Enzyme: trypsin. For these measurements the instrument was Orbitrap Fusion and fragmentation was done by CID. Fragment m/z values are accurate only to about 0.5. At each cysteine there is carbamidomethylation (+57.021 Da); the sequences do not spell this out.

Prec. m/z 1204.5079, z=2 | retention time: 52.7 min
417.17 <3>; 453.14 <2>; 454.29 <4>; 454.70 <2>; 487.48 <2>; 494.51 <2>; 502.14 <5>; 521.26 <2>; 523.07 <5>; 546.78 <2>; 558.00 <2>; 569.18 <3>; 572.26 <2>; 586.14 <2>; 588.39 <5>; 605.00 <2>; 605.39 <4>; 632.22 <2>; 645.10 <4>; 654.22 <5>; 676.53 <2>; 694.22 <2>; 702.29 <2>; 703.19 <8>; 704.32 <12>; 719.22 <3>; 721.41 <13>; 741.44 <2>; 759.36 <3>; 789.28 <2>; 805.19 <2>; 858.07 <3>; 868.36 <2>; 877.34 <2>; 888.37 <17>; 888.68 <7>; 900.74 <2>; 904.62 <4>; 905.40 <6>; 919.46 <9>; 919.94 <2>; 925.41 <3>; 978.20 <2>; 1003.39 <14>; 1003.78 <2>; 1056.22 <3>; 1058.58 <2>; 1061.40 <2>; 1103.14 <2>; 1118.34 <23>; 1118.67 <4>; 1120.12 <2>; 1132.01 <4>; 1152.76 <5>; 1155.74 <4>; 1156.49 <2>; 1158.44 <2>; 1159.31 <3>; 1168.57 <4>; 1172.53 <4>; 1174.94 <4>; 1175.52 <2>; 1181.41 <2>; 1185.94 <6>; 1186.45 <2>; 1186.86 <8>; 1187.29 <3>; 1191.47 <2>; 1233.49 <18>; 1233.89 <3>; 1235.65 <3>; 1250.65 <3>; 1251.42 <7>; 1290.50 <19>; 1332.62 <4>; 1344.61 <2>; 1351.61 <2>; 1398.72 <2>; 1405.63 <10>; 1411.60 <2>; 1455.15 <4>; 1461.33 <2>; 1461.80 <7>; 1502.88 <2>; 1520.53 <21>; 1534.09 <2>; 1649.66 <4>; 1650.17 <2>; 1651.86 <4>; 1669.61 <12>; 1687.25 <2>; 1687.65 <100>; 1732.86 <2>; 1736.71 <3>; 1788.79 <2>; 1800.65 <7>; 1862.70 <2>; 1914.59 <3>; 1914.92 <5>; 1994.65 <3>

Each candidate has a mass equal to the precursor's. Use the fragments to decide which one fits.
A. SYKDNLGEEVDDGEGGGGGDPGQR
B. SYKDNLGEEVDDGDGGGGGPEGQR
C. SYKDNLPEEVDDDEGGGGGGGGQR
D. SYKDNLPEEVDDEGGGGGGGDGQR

Answer: C
b and y ions matched in the spectrum: 10 for A, 10 for B, 24 for C and 16 for D.

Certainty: confident
What each peak is:
417.17 y4
588.39 y7
702.29 y9
759.36 y10
888.37 y11
1003.39 y12
1118.34 y13
1233.49 y14
1332.62 y15
1687.65 y18
1800.65 y19
1914.92 y20
721.41 b6
1175.52 b10
1290.50 b11
1405.63 b12
1520.53 b13
1649.66 b14
1669.61 y18-H2O
704.32 b6-NH3
1058.58 b9-H2O
1158.44 b10-NH3
919.46 a8
703.19 b6-H2O or b12++